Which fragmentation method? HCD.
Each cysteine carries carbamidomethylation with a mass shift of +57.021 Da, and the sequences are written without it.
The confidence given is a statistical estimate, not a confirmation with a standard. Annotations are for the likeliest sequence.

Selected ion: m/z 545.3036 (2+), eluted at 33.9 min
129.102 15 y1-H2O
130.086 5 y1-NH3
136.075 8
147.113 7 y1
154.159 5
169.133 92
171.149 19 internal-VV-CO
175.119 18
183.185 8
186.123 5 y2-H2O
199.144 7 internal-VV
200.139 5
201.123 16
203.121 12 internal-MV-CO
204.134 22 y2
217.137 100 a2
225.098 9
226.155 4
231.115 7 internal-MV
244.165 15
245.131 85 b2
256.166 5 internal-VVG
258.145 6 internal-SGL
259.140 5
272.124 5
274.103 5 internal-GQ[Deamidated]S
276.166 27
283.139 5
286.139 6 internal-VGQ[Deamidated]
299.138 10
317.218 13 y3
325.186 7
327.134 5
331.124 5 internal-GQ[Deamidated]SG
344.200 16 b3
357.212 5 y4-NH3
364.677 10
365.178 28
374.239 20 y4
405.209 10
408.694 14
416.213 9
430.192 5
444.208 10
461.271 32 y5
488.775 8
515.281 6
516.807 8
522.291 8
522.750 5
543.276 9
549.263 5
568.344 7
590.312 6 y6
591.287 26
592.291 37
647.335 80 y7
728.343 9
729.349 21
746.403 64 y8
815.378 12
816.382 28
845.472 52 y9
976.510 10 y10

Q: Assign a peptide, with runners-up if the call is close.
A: IMVVGQ[Deamidated]SGLGK
Reliability: 99%

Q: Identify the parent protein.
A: Neuronal-specific septin-3 (SEPTIN3, Q9UH03), residues 64 to 74 (not unique: other genes encoding it, 2).